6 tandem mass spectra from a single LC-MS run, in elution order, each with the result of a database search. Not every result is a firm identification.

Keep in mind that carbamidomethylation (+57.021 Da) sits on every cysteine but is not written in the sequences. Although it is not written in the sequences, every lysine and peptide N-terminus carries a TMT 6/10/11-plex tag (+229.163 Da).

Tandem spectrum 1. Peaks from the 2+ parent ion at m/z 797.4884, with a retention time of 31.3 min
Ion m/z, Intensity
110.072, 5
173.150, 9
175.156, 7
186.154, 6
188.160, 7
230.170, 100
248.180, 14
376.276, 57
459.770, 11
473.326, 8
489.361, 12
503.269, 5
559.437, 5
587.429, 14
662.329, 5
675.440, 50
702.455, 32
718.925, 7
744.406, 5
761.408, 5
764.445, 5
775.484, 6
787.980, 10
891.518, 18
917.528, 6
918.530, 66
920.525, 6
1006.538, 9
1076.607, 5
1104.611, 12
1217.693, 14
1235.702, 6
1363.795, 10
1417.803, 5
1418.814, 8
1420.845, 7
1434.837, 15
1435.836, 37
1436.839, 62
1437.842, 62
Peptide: KDTDWLK at M+1 - near certain
Source protein: Collectin-12 (COLEC12, Q5KU26); Residues the ladder does not order: T3-D4
Labelled peaks: 230.170 intact tag, 918.530 b4, 376.276 y1, 675.440 y3, 702.455 b2, 891.518 y5, 1217.693 b6, 587.429 b1, 489.361 y2, 1104.611 b5, 459.770 b4^2, 787.980 prec-H2O^2, 1006.538 y6, 559.437 a1

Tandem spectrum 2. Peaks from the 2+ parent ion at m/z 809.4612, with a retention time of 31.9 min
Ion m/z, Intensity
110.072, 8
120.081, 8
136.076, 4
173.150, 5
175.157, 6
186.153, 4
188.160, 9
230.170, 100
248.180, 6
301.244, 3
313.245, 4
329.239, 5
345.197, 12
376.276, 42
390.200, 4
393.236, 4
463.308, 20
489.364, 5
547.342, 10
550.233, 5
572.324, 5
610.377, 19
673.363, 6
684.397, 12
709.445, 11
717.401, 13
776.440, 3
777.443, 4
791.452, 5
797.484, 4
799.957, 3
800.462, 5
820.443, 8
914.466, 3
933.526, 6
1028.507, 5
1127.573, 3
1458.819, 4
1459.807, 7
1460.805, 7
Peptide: DINTFIHGNK at M+1 - near certain
Source protein: Angiogenin (ANG, P03950); Residues the ladder does not order: I2-N3, T4-F5, G8-N9
Labelled peaks: 230.170 intact tag, 376.276 y1, 345.197 b1, 684.397 y4, 547.342 y3, 120.081 Imm-F, 820.443 b5, 110.072 Imm-H, 933.526 b6, 572.324 b3, 800.462 prec-H2O^2 M+1, 797.484 y5, 799.957 prec-H2O^2

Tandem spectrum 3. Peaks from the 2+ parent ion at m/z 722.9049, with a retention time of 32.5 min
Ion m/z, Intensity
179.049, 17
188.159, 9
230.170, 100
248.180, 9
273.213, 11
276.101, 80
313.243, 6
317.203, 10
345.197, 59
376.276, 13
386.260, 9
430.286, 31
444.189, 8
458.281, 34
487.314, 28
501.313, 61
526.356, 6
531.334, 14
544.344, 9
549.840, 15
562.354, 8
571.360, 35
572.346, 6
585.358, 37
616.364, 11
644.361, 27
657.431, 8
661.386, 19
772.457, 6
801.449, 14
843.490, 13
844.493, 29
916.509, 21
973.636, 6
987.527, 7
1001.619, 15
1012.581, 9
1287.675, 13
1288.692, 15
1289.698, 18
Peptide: DIWKPAPC - near certain
Source protein: Collagen alpha-2(V) chain (COL5A2, P05997); Residues the ladder does not order: none
Labelled peaks: 230.170 intact tag, 276.101 y2, 501.313 b4^2, 345.197 b1, 585.358 b6^2, 458.281 b2, 430.286 a2, 644.361 b3, 179.049 y1, 1001.619 b4, 549.840 b5^2, 801.449 y5, 616.364 a3, 317.203 a1, 544.344 internal-WK, 444.189 y4, 657.431 internal-IWK, 987.527 y6, 526.356 internal-KPA

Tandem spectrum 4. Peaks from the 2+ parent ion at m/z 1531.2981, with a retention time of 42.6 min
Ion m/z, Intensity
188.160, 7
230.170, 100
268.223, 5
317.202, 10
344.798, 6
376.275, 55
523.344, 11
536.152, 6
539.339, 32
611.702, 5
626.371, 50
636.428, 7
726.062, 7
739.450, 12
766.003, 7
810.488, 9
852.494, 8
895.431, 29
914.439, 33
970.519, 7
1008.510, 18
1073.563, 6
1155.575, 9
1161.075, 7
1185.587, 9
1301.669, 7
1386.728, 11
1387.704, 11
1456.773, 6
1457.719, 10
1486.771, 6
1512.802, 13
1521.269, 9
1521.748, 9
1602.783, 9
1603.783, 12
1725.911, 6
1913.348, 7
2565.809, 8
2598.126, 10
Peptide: SFSTFDKDTDSAITNCALSYK at M+3 - near certain
Source protein: Tenascin (TNC, P24821); Residues the ladder does not order: F2-D6, K7-D8, T9-D10, S11-N15
Labelled peaks: 230.170 intact tag, 376.275 y1, 626.371 y3, 914.439 b6, 539.339 y2, 739.450 y4, 1386.728 b8, 317.202 b1, 810.488 y5, 1521.269 prec-NH3^2, 970.519 y6, 1456.773 y11

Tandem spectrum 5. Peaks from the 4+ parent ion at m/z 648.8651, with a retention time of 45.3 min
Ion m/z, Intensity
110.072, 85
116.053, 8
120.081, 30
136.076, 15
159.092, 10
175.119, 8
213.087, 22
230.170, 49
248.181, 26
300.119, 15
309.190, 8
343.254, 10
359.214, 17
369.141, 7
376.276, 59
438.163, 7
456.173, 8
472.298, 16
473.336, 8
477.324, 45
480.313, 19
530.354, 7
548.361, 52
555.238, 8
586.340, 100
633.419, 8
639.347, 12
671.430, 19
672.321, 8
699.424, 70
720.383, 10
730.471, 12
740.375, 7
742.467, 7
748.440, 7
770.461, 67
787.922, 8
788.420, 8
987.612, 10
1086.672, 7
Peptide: EINLAPDSSSVVVSGLM(+15.99)VATK at M+1 - likely; alternatively EINLAP(+15.99)DSSSVVVSGLMVATK at M+1 - long shot
Source protein: Fibronectin (FN1, P02751)
Labelled peaks for the leading candidate: 586.340 b3, 699.424 b4, 770.461 b5, 376.276 y1, 548.361 y3, 230.170 intact tag, 477.324 y2, 213.087 internal-PD, 671.430 a4, 359.214 b1, 472.298 b2, 300.119 internal-PDS, 730.471 y5-CH4SO, 1086.672 y9-CH4SO, 742.467 a5, 530.354 y3-H2O

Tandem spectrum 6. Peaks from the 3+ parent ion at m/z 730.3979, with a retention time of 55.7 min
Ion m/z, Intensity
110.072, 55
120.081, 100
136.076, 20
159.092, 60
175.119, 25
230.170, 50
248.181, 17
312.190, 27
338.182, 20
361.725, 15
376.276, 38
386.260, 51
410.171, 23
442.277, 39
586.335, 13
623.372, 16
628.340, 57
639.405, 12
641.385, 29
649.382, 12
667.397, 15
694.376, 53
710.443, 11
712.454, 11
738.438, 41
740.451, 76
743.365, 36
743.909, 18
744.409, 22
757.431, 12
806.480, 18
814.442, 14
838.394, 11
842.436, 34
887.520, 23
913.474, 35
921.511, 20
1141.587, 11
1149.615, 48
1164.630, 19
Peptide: GVPPSAWTGSVDILLEYR - very likely
Source protein: Coagulation factor XIII A chain (F13A1, P00488); Residues the ladder does not order: G1-V2, P3-S5, W7-T8, G9-V11, I13-E16
Labelled peaks: 159.092 Imm-W, 386.260 b2, 230.170 intact tag, 738.438 b6, 175.119 y1, 136.076 Imm-Y, 921.511 y7, 338.182 y2, 1164.630 y10, 806.480 y6, 667.397 b5, 649.382 b5-H2O, 639.405 a5, 710.443 a6

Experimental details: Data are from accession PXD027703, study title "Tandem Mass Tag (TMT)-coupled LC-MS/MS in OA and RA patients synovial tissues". This sample is of Homo sapiens origin. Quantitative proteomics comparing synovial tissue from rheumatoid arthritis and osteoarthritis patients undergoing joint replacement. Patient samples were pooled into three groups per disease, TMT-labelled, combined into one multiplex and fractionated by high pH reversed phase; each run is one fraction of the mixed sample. Conditions of this sample: run type: fraction series; material: synovial tissue; mixed groups: rheumatoid arthritis pools and osteoarthritis pools; extract: high pH reversed-phase peptide fraction. The peptides come from proteins digested with trypsin. Fragmentation was carried out by HCD, with Q Exactive as the instrument.